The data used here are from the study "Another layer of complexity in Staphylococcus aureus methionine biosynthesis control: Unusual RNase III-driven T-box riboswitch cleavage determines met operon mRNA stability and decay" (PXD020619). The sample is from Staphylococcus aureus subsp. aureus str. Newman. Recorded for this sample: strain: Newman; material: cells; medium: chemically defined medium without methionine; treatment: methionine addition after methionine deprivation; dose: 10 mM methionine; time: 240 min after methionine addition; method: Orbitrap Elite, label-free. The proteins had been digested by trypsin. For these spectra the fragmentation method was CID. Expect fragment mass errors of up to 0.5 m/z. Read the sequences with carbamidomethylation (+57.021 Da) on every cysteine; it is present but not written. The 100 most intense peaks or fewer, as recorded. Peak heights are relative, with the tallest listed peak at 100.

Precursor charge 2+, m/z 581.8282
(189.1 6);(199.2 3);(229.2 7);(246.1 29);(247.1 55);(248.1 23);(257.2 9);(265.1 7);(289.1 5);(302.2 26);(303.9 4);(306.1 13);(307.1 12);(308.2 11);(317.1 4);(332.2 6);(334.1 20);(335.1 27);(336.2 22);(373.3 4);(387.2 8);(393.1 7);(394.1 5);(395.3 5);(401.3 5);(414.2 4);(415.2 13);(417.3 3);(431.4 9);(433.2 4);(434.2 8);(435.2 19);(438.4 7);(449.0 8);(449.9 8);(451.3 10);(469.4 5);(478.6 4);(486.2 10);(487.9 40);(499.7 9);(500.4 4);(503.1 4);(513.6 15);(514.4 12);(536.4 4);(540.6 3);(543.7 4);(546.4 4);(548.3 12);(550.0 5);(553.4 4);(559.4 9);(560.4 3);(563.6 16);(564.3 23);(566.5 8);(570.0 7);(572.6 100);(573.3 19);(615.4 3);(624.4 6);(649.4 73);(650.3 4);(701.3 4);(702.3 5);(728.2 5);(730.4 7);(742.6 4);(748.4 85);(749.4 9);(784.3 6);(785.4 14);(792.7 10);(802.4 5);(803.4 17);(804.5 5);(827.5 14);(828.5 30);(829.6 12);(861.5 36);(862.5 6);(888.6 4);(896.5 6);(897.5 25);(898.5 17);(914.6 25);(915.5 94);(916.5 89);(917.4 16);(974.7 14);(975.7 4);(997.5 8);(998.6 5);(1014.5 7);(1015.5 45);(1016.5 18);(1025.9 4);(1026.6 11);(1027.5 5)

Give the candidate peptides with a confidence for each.
1. GMLLVTTDGKK	99%

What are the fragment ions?
332.2 y3 +GKK, 548.3 y5 +TD, 649.4 y6 +T, 748.4 y7 +V, 861.5 y8 +L, 431.4 y8(2+), 974.7 y9 +L, 487.9 y9(2+), 189.1 b2 +GM, 302.2 b3 +L, 415.2 b4 +L, 514.4 b5 +V, 615.4 b6 +T, 257.2 y2-H2O, 730.4 y7-H2O, 387.2 a4, 572.6 precursor-H2O(2+), 650.3 y6 M+1, 749.4 y7 M+1, 862.5 y8 M+1, 975.7 y9 M+1

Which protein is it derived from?
Uncharacterized protein (NWMN_0585, A0A0H3KET4), residues 85 to 95.